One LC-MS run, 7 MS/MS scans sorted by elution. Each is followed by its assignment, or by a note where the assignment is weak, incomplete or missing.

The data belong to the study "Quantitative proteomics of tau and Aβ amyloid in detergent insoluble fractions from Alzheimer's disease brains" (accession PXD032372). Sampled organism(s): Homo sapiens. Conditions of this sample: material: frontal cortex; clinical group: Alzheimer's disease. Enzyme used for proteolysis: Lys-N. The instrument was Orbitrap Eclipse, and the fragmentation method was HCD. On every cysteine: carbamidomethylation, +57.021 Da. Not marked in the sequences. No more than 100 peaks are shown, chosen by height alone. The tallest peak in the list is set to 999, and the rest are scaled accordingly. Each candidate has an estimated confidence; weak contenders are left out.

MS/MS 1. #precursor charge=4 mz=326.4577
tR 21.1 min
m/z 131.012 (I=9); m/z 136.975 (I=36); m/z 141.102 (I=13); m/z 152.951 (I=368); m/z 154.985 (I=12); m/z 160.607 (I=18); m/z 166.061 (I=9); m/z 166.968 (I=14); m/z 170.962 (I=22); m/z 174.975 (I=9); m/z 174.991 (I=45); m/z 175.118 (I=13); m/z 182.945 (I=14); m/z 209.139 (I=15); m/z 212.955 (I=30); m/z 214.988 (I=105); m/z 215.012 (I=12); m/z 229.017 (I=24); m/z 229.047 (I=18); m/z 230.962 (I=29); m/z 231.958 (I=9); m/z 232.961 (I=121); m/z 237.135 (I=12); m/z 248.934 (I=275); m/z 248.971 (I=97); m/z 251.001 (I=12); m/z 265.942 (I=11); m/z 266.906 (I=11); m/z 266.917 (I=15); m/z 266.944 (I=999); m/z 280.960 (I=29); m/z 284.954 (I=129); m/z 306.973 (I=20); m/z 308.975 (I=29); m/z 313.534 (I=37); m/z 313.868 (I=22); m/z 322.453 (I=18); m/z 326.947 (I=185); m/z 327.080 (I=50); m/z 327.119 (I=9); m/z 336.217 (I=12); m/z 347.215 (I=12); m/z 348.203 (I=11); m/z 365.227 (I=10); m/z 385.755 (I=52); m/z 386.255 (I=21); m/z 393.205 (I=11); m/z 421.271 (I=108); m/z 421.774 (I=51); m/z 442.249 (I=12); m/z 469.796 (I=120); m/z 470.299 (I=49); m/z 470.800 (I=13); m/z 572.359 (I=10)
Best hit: KVHPAVVIRQR
Chance of being right: 90%
Bonds covered: 6 of 10
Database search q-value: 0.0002
Fragment matches: 175.118 -> y1; 313.534 -> y8(3+); 313.868 -> y8(3+)+i; 336.217 -> y5(2+); 347.215 -> b3-H2O; 348.203 -> b3-NH3; 365.227 -> b3; 385.755 -> y6(2+); 386.255 -> y6(2+)+i; 421.271 -> y7(2+); 421.774 -> y7(2+)+i; 442.249 -> y3-NH3; 469.796 -> y8(2+); 470.299 -> y8(2+)+i; 470.800 -> y8(2+)+2i; 572.359 -> y4

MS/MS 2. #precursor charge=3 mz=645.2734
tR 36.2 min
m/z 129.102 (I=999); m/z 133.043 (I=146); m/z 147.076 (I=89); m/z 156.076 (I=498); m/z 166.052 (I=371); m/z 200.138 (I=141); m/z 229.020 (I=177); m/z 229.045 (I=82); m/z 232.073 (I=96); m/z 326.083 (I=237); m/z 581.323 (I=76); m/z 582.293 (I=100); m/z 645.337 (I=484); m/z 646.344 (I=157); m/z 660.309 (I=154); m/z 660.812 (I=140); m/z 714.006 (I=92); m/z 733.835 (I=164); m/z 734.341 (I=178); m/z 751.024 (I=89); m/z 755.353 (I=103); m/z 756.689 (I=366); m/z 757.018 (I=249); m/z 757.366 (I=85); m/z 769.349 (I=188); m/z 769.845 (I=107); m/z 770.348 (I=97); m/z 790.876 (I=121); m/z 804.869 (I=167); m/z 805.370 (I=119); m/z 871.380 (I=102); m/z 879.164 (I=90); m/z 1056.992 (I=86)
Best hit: KLAEQAERYDDM[Oxidation]AACM[Oxidation]
Chance of being right: 90%
Bonds covered: 5 of 15
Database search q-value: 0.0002
Fragment matches: 133.043 -> immonium C(cam); 166.052 -> y1; 326.083 -> y2; 660.309 -> b11(2+); 660.812 -> b11(2+)+i; 733.835 -> b12(2+); 734.341 -> b12(2+)+i; 769.349 -> b13(2+); 769.845 -> b13(2+)+i; 770.348 -> b13(2+)+2i; 804.869 -> b14(2+); 805.370 -> b14(2+)+i

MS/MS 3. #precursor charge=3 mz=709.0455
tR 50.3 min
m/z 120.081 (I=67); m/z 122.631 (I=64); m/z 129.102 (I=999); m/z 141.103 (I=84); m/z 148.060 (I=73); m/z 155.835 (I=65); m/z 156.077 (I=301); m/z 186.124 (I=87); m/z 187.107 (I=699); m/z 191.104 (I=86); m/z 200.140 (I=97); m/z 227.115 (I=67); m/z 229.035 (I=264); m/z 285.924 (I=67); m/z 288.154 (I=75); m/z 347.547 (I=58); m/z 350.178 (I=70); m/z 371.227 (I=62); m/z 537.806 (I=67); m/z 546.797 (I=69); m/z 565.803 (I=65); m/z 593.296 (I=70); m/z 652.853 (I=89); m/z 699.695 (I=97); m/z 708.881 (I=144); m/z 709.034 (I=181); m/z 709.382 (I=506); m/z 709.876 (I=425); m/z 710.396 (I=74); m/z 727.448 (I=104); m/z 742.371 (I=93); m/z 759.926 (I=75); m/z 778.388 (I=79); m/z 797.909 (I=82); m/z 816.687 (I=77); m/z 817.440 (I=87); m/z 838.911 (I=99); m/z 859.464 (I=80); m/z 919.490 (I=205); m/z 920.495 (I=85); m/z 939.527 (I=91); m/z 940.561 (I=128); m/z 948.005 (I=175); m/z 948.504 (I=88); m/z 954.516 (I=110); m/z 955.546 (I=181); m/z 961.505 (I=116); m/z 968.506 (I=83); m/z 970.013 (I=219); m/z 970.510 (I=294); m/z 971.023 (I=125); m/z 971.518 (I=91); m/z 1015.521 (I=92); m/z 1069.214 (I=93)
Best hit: KIEENQKDAENVGRLITPA
Chance of being right: 90%
Bonds covered: 6 of 18
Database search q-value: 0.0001
Fragment matches: 187.107 -> y2; 288.154 -> y3; 371.227 -> b3; 727.448 -> y7; 742.371 -> b6; 919.490 -> b16(2+); 940.561 -> y9; 961.505 -> b17-NH3(2+); 970.013 -> b17(2+); 970.510 -> b17(2+)+i

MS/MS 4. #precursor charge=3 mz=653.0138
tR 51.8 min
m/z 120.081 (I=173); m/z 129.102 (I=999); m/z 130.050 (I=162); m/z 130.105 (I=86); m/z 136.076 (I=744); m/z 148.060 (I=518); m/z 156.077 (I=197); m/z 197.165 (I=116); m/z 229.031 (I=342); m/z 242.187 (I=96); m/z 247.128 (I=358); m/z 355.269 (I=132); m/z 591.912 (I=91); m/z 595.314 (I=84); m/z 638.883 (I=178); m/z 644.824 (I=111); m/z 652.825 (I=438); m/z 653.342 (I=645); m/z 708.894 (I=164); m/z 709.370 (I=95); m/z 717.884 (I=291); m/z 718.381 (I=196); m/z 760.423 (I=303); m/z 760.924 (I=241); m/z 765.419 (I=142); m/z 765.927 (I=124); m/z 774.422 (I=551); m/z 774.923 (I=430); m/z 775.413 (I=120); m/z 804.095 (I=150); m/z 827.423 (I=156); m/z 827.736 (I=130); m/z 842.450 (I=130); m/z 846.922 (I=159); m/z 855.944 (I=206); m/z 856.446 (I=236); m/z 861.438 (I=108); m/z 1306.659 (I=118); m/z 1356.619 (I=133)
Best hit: KIITVEKHPDADSLYVE
Chance of being right: 90%
Bonds covered: 6 of 16
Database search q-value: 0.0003
Fragment matches: 130.050 -> y1-H2O; 136.076 -> immonium Y; 148.060 -> y1; 242.187 -> b2; 247.128 -> y2; 355.269 -> b3; 709.370 -> b13-NH3(2+); 717.884 -> b13(2+); 718.381 -> b13(2+)+i; 765.419 -> b14-H2O(2+); 765.927 -> b14-H2O(2+)+i; 774.422 -> b14(2+); 774.923 -> b14(2+)+i

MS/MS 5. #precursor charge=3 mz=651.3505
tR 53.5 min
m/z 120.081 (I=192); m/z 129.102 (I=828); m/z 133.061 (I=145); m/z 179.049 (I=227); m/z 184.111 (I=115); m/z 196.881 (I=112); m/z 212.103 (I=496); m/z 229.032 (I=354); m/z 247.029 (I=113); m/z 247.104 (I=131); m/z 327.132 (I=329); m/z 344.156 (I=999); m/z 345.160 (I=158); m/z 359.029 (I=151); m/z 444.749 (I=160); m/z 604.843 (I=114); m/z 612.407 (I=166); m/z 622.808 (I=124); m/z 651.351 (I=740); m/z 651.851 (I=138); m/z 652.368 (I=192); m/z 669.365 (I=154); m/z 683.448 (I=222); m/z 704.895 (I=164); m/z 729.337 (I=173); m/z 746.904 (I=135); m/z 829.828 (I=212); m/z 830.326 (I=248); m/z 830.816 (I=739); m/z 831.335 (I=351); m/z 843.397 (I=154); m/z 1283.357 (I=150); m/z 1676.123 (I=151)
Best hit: KEKLIAPVAEEEATVPNN
Chance of being right: 90%
Bonds covered: 8 of 17
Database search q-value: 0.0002
Fragment matches: 133.061 -> y1; 247.104 -> y2; 327.132 -> y3-NH3; 344.156 -> y3; 345.160 -> y3+i; 604.843 -> b11(2+); 612.407 -> b5; 651.351 -> p(3+); 669.365 -> b12(2+); 683.448 -> b6; 704.895 -> b13(2+); 746.904 -> b14-NH3(2+)

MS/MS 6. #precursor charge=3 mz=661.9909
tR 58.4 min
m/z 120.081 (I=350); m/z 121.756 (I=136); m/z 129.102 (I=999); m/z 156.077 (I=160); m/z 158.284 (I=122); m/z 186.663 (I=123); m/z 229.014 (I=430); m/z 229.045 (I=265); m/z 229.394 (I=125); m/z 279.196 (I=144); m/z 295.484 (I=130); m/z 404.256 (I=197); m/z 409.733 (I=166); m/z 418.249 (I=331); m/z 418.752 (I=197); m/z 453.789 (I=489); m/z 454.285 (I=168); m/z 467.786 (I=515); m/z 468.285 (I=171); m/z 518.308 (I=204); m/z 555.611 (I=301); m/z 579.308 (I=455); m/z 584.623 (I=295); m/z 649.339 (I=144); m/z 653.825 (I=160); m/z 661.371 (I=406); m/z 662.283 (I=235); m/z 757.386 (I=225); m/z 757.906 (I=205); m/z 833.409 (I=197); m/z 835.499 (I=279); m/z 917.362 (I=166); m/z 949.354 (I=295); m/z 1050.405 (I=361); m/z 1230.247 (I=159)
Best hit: KKRGFAFVTFDDHDSVD
Chance of being right: 90%
Bonds covered: 4 of 16
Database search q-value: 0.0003
Fragment matches: 120.081 -> immonium F; 129.102 -> b2(2+); 409.733 -> b7-NH3(2+); 418.249 -> b7(2+); 418.752 -> b7(2+)+i; 467.786 -> b8(2+); 468.285 -> b8(2+)+i; 518.308 -> b9(2+); 835.499 -> b7; 949.354 -> y8; 1050.405 -> y9

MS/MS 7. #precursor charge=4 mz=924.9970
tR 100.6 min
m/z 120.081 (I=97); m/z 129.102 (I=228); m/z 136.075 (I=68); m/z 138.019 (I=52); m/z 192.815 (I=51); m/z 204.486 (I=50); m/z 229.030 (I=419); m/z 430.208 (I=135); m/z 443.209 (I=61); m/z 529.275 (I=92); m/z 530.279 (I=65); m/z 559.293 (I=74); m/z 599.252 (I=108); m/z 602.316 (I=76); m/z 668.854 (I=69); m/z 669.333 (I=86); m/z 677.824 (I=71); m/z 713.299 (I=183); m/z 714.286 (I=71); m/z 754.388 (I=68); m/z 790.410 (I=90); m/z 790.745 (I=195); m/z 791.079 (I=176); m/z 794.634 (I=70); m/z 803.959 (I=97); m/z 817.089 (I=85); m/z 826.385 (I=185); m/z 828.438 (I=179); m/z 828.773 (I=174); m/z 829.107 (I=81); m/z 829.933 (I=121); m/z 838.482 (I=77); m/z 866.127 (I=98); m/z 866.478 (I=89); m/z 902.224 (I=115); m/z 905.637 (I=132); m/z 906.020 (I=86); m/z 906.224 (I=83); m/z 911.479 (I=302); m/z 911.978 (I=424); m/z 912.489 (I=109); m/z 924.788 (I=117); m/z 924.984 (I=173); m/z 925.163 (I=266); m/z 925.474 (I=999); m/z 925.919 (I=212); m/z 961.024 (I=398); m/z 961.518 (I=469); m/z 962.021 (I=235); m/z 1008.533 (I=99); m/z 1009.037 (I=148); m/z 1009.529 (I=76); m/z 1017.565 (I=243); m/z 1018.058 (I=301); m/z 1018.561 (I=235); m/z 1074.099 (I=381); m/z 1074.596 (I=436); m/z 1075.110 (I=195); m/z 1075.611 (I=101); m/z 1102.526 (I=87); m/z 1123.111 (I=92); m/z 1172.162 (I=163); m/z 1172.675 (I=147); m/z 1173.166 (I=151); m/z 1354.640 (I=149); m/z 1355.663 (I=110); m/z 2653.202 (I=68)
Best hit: KGVPLYRHIADLAGNSEVILPVPAFNVINGGSHAGN
Chance of being right: 60%
Fragment matches: 120.081 -> immonium F; 136.075 -> immonium Y; 430.208 -> int. PAFN; 529.275 -> int. PAFNV; 530.279 -> int. PAFNV+i; 599.252 -> y7; 677.824 -> y14(2+); 713.299 -> y8; 826.385 -> y9; 911.479 -> b17(2+); 911.978 -> b17(2+)+i; 961.024 -> b18(2+); 961.518 -> b18(2+)+i; 962.021 -> b18(2+)+2i; 1009.037 -> b19-NH3(2+); 1009.529 -> b19-NH3(2+)+i; 1017.565 -> b19(2+); 1018.058 -> b19(2+)+i; 1018.561 -> b19(2+)+2i; 1074.099 -> b20(2+); 1074.596 -> b20(2+)+i; 1172.162 -> b22(2+); 1354.640 -> y14